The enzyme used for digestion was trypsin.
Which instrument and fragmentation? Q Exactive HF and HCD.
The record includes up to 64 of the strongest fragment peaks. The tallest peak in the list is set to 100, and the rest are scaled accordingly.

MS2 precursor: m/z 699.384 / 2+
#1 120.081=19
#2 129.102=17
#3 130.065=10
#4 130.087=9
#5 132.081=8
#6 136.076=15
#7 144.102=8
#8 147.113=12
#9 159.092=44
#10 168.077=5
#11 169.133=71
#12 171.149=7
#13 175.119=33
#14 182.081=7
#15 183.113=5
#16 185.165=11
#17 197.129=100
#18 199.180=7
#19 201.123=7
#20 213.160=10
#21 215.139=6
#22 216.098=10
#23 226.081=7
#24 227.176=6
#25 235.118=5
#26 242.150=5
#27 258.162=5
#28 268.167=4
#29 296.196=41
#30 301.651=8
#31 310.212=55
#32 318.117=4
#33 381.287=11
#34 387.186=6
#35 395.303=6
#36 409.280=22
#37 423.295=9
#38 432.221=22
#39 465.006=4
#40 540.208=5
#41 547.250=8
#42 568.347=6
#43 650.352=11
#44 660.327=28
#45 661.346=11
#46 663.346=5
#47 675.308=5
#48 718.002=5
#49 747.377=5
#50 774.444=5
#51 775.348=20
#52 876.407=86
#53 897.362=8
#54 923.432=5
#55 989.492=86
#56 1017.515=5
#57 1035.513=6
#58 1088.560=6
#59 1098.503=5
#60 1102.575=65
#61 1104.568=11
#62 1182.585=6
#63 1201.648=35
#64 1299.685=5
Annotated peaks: 175.119 y_1, 432.221 y_3, 547.250 y_4, 660.327 y_5, 775.348 y_6, 876.407 y_7, 989.492 y_8, 1102.575 y_9, 1201.648 y_10, 197.129 b_2, 296.196 b_3, 409.280 b_4, 169.133 a_2, 381.287 a_4, 185.165 VI-CO internal, 199.180 IL-CO internal, 213.160 VI internal, 215.139 LT internal, 227.176 IL internal, 310.212 PVI internal, 423.295 PVIL internal
Putative IDs: {"VPVILTDIDQER": "99%"}
Mods: none
Theoretical neutral mass: 1396.7562 Da
Cleavages seen: 9 of 11
Order not shown by the fragments: V1-P2, Q10-E11